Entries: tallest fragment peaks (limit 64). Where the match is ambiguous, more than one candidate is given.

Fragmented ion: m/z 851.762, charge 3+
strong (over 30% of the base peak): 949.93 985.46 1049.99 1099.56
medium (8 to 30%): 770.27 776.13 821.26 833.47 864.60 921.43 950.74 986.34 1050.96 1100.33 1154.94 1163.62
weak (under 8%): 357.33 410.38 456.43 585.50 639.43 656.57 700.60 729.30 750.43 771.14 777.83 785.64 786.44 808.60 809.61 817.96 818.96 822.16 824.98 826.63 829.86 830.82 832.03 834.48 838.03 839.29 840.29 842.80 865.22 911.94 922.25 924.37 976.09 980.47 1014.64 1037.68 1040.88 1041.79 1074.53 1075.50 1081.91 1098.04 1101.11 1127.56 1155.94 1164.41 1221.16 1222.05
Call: LDQVEAGLSALGEALEAGFEDYKK (high)
PTMs: none | Elemental formula: C113H177N27O40 | Theoretical neutral mass: 2552.2646 Da | Share of listed intensity explained: 40% | Cleavages seen: 6 of 23 | Precursor neutral mass: 2552.264 Da
Peak assignments:
  456.43 b4
  821.26 y15++
  864.60 y16++
  921.43 y17++
  949.93 y18++
  985.46 y19++
  1049.99 y20++

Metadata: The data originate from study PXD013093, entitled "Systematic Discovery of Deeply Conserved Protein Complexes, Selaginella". Material from Selaginella moellendorffii was analysed. The sample: run type: fraction series; material: green tissue; extract: native protein extract, size exclusion chromatography; fraction: SEC fraction 20. Digestion enzyme: trypsin. The data come from Orbitrap Fusion Lumos. Fragment masses are of low resolution, good to about 0.5 m/z.